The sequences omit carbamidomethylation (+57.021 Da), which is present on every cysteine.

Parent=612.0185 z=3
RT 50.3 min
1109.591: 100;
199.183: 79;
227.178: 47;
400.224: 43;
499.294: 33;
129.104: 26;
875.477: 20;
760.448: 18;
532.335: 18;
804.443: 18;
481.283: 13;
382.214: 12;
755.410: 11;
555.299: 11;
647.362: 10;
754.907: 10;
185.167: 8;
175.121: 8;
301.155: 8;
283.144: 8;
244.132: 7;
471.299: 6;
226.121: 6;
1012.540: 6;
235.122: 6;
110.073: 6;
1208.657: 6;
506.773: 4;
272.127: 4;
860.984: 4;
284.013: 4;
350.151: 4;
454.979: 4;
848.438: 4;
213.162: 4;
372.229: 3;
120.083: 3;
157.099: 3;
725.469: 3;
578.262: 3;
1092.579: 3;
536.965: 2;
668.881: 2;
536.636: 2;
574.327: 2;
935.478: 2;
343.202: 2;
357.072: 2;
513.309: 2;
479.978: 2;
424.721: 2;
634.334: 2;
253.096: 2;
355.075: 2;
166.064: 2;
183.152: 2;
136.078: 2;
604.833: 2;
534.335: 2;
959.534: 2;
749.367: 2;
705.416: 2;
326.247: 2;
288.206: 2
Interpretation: LLVGDKVPHDLDMLLR
Estimated probability: 99%
Molecular formula: C82H140N22O23S
Precursor error: +8.4 ppm
Intensity explained: 80%
From protein: Phospholipid transfer protein (PLTP, P55058)
Location: 289-304
Residues whose order the peaks leave open: G4-D5, M13-L14
Identified fragments:
- 110.073: immonium H
- 129.104: internal VG-CO
- 157.099: internal VG
- 175.121: y1
- 185.167: internal LV-CO
- 199.183: a2
- 213.162: internal LV
- 227.178: b2
- 235.122: internal PH
- 244.132: internal DK
- 253.096: internal HD
- 272.127: internal VGD
- 288.206: y2
- 301.155: internal GDK
- 326.247: b3
- 343.202: internal DKV
- 350.151: internal PHD
- 400.224: internal VGDK
- 506.773: y8²⁺
- 532.335: y4
- 555.299: y9²⁺
- 574.327: y15³⁺
- 578.262: internal PHDLD
- 604.833: y10²⁺
- 647.362: y5
- 668.881: y11²⁺
- 725.469: b7
- 754.907: y13²⁺
- 755.410: y13²⁺ iso1
- 760.448: y6
- 804.443: y14²⁺
- 860.984: y15²⁺
- 875.477: y7
- 1012.540: y8
- 1109.591: y9
- 1208.657: y10

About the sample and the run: Sample origin: Homo sapiens. For these spectra the fragmentation method was HCD.